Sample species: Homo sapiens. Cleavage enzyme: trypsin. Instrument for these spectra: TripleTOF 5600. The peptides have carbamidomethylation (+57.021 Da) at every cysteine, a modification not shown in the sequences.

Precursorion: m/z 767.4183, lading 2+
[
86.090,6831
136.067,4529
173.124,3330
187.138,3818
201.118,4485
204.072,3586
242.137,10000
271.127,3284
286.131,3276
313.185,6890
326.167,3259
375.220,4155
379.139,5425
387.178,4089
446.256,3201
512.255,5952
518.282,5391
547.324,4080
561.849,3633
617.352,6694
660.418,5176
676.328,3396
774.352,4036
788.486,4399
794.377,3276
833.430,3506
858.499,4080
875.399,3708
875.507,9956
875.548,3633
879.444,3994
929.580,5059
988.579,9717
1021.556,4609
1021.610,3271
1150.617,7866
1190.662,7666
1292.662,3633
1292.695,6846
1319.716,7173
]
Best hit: IQAAEYGLAVLEEK (very high)
Modified residues: none
Calculated mass: 1532.8086 Da
Error: +8.7 ppm
Backbone bonds with an ion: 7 of 13
Organism: Homo sapiens
Neutral mass: 1532.822 Da
Order taken from the database: I1-Q2, G7-A9, L11-K14
Fragment assignments: 1150.617 is y10; 313.185 is b3; 617.352 is y5; 518.282 is y4; 1021.556 is y9; 858.499 is y8; 1292.662 is y12; 676.328 is b6